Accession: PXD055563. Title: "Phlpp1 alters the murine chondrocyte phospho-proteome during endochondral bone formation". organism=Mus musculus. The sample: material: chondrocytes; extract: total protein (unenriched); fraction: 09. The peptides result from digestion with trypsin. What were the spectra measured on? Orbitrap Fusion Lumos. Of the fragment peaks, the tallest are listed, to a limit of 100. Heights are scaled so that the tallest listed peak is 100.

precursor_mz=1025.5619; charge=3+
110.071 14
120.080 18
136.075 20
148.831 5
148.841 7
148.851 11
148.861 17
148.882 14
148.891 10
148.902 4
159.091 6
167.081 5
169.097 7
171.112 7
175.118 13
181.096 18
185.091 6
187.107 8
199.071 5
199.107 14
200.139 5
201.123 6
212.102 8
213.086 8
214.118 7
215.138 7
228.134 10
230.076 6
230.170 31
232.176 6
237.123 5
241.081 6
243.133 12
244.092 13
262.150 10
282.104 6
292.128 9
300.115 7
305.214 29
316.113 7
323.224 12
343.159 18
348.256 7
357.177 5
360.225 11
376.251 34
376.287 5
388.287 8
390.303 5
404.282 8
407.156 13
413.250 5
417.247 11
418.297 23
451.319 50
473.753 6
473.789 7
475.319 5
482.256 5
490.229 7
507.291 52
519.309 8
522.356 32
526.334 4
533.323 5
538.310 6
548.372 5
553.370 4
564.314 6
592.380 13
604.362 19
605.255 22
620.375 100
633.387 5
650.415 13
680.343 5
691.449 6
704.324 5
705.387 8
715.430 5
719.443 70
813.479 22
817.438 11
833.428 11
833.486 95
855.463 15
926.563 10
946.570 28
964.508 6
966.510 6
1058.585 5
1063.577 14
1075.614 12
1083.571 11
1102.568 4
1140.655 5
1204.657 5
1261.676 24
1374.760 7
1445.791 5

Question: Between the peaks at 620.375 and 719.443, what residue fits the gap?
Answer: The spacing of 99.068 matches valine (V), whose residue mass is 99.068.

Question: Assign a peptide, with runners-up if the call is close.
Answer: [+304.2071]-AMLVNLEEGLAPTYQDVLYQAK[+304.2071] [0.99]

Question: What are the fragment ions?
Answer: 136.075 (Imm-Y), 169.097 (int(AP)), 171.112 (int(GL)), 181.096 (int(PT-H2O)), 199.107 (int(PT)), 200.139 (int(NL-CO)), 214.118 (int(VN)), 215.138 (int(LE-CO)), 228.134 (int(NL)), 243.133 (int(LE)), 244.092 (int(QD)), 292.128 (int(YQ)), 305.214 (intact tag), 316.113 (int(EEG)), 343.159 (int(QDV)), 348.256 (a1), 357.177 (int(NLE)), 376.251 (b1), 407.156 (int(YQD)), 451.319 (y1), 490.229 (int(PTYQ)), 507.291 (b2), 522.356 (y2), 592.380 (a3), 605.255 (int(PTYQD)), 620.375 (b3), 633.387 (y3-NH3), 650.415 (y3), 691.449 (a4), 704.324 (int(PTYQDV)), 719.443 (b4), 813.479 (y4), 833.486 (b5), 926.563 (y5), 946.570 (b6), 1058.585 (b7-NH3), 1075.614 (b7), 1140.655 (y7), 1204.657 (b8), 1261.676 (b9), 1374.760 (b10), 1445.791 (b11)

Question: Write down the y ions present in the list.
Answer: y1, y2, y3, y4, y5 and y7.

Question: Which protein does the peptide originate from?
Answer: Ras GTPase-activating-like protein IQGAP1 (Iqgap1, Q9JKF1), residues 245 to 266; the same sequence is also encoded elsewhere (other genes: 1).

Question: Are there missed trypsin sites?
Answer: It has none.